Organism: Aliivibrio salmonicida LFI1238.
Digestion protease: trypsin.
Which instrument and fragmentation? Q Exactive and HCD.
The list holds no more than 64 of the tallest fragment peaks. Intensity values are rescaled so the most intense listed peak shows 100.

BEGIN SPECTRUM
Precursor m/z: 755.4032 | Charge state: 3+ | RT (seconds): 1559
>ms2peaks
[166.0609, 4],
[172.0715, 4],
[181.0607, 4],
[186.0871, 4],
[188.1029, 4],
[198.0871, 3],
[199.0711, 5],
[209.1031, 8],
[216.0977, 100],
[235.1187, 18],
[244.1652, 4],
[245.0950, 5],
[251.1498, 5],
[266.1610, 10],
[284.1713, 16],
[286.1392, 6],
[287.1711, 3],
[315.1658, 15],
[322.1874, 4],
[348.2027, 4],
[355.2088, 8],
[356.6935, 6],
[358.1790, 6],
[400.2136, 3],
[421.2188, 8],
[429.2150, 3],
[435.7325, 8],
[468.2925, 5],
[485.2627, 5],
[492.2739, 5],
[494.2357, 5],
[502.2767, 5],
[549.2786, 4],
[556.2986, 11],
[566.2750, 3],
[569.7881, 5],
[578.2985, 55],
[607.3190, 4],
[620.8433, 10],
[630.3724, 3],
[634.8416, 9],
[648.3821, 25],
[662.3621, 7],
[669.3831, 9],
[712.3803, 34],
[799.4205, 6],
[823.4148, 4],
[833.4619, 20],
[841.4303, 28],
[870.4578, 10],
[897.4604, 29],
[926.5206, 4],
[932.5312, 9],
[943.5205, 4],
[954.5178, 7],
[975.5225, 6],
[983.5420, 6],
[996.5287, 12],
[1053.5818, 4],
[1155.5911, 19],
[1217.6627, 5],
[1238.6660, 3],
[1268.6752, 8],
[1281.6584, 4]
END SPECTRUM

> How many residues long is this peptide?
21 residues in total.

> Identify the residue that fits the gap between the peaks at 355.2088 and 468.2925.
Peak-to-peak difference 113.0837; matches leucine or isoleucine (L/I), residue mass 113.0841.

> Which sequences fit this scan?
1. TNVPHIHAIGDIVGQPM(ox)LAHK, 0.99

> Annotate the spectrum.
  216.0977 b2
  578.2985 b11++
  712.3803 y6
  897.4604 y8
  648.3821 y6-CH4SO
  833.4619 y8-CH4SO
  1155.5911 b11
  235.1187 int PH
  284.1713 y2
  315.1658 b3
  996.5287 y9
  556.2986 int PHIHA
  870.4578 b8
  266.1610 y2-H2O
  634.8416 b12++
  932.5312 y9-CH4SO
  669.3831 int PHIHAI
  435.7325 b8++
  209.1031 int HA
  355.2088 y3
  1268.6752 b12
  662.3621 b6
  356.6935 y6++
  799.4205 b7
  975.5225 y18++
  286.1392 int IGD
  358.1790 int PM(ox)L
  983.5420 b9
  199.0711 b2-NH3
  492.2739 b9++
  1217.6627 y12-CH4SO
  485.2627 int PHIH
  468.2925 y4
  245.0950 int PM(ox)
  569.7881 b11-NH3++
  251.1498 int HI
  348.2027 int PHI
  188.1029 a2
  186.0871 int GQ
  1281.6584 y12
  322.1874 int IHA
  549.2786 b5
  943.5205 y18-CH4SO++
  823.4148 y7-NH3
  566.2750 int PM(ox)LAH
  198.0871 b2-H2O
  429.2150 int PM(ox)LA
  287.1711 a3
  400.2136 b7++

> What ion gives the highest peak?
Assignment for m/z 216.0977: b2, i.e. the first 2 residues (TN), charge 1+.

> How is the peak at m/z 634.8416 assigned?
m/z 634.8416 is labelled b12++, which refers to the first 12 residues (TNVPHIHAIGDI), charge 2+.

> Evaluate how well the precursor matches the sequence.
Calc. m/z 755.4038, error -0.8 ppm.

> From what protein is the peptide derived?
Dihydrolipoyl dehydrogenase (lpdA, B6ELF5), residues 303 to 323.